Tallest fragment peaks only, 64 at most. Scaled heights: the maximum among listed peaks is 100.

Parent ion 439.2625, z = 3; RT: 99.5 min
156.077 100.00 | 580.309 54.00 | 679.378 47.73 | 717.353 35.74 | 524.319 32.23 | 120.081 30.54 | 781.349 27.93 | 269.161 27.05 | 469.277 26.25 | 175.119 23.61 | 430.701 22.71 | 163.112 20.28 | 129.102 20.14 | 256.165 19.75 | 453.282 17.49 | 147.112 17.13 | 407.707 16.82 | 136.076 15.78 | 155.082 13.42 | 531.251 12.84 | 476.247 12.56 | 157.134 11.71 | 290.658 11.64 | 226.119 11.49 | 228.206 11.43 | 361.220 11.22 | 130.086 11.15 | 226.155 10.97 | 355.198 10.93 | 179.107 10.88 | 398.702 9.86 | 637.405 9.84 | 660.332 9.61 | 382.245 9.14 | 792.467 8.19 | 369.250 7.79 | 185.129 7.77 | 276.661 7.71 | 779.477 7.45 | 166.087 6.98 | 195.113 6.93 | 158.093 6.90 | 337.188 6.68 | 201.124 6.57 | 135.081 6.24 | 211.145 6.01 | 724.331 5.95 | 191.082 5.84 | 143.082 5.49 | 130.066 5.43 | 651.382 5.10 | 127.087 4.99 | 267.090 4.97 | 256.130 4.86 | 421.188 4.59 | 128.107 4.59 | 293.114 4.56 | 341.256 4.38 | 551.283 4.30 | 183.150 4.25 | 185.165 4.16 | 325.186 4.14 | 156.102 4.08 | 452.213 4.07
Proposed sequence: KPEPQVLAALLH - 99%
Error: -0.2 ppm; Backbone bonds with an ion: 9 of 11; Taxon: Homo sapiens; Precursor neutral mass: 1314.766 Da; Peptide ends: one end was not made by the enzyme
Ions assigned: 156.08 [y1], 226.16 [b2], 256.17 [internal LAA], 269.16 [y2], 290.66 [b5^2+], 325.19 [internal PQV], 337.19 [b3-18], 355.20 [b3], 369.25 [internal LAAL], 382.25 [y3], 452.21 [internal PEPQ], 453.28 [y4], 524.32 [y5], 551.28 [internal PEPQV], 580.31 [b5], 637.41 [y6], 651.38 [a6], 679.38 [b6], 792.47 [b7]

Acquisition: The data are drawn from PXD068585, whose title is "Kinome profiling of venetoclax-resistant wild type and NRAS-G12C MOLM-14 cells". Taxonomy: Homo sapiens. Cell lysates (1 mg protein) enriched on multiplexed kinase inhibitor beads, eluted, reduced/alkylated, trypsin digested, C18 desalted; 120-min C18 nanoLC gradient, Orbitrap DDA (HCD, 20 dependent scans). Digestion of the proteins employed trypsin. Fragment spectra were generated by HCD and measured on Q Exactive HF.